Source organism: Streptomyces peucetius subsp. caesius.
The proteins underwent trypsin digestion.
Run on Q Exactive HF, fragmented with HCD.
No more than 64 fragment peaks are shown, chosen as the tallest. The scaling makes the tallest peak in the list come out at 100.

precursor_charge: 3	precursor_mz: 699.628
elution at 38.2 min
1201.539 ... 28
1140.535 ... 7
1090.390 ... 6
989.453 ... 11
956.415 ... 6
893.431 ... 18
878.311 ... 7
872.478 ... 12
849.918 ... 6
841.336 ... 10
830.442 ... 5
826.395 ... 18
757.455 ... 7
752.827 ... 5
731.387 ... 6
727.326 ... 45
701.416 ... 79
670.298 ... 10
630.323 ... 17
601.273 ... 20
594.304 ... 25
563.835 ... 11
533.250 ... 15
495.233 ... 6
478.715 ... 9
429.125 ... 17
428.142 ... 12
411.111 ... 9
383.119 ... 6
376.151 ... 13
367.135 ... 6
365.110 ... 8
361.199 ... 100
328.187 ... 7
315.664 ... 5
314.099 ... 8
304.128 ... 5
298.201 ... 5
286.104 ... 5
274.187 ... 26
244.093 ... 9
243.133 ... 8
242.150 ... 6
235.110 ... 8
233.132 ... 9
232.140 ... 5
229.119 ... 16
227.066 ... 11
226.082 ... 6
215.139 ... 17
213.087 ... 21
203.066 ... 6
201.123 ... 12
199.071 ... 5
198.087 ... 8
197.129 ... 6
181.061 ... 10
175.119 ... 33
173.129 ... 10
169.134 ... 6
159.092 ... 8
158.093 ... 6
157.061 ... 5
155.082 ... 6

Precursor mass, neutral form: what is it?
That works out to 2095.862 Da: (m/z − 1.00728) × 3.

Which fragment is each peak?
175.119 [y1] | 361.199 [y2] | 533.250 [y4] | 727.326 [y6] | 826.395 [y7] | 989.453 [y8] | 495.233 [y8++] | 1201.539 [y10] | 601.273 [y10++] | 752.827 [y13++] | 244.093 [b2] | 158.093 [y1-NH3] | 226.082 [b2-H2O] | 227.066 [b2-NH3] | 314.099 [b3-NH3] | 428.142 [b4-H2O] | 429.125 [b4-NH3] | 878.311 [b8-H2O] | 1090.390 [b10-H2O] | 203.066 [internal DS] | 213.087 [internal PD] | 367.135 [internal GHGD] | 376.151 [internal PDY] | 159.092 [W immonium]

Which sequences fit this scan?
QDSDFSSEPDYVGHGDWR (very strong, 99%)

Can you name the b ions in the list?
b2.